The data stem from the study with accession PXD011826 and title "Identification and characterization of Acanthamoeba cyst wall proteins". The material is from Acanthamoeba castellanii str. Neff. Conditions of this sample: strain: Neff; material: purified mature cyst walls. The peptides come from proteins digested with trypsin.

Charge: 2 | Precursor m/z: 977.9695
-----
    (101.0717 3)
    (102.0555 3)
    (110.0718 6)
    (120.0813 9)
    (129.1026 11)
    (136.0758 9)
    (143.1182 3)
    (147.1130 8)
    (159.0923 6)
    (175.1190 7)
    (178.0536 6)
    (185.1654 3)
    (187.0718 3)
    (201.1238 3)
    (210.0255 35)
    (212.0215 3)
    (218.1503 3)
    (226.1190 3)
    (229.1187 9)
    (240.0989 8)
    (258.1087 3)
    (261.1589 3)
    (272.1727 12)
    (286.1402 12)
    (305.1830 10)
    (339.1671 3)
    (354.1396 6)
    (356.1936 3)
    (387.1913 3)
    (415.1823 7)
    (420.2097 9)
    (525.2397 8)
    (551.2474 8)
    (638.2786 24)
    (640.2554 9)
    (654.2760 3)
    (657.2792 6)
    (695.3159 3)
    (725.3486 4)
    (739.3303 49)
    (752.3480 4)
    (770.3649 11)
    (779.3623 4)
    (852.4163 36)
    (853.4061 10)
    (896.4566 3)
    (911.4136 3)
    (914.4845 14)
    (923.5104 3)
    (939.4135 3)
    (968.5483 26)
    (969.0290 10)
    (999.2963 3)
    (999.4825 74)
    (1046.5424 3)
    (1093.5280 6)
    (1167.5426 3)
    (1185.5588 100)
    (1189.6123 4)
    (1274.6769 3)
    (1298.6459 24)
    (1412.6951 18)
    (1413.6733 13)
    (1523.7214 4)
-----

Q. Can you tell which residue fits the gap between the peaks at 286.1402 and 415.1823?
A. Delta = 129.0421; match: glutamate (E) (residue mass 129.0426).

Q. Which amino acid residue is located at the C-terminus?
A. K = lysine.

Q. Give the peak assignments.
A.
y10	1185.5588
y9	999.4825
y7	739.3303
y8	852.4163
y6	638.2786
y11	1298.6459
y12	1412.6951
b3	286.1402
y1-H2O	129.1026
b7	770.3649
y3	305.1830
y4	420.2097
internal-VE	229.1187
immonium F	120.0813
b6-NH3	640.2554
y5	551.2474
y1	147.1130
internal-EQ-H2O	240.0989
b4	415.1823
b6	657.2792
immonium W	159.0923
y13-NH3	1523.7214
internal-EQ	258.1087
immonium Q	101.0717
internal-FI	261.1589
y2-NH3	201.1238
b8-NH3	939.4135
b2	187.0718
y10-H2O	1167.5426
internal-QNL	356.1936
immonium E	102.0555
y2	218.1503

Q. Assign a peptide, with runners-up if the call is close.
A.
#1 ADVEQNLWFITSMDSAK: high, 99%

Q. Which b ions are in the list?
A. b2, b3, b4, b6 and b7.

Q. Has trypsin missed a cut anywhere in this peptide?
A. The peptide contains none.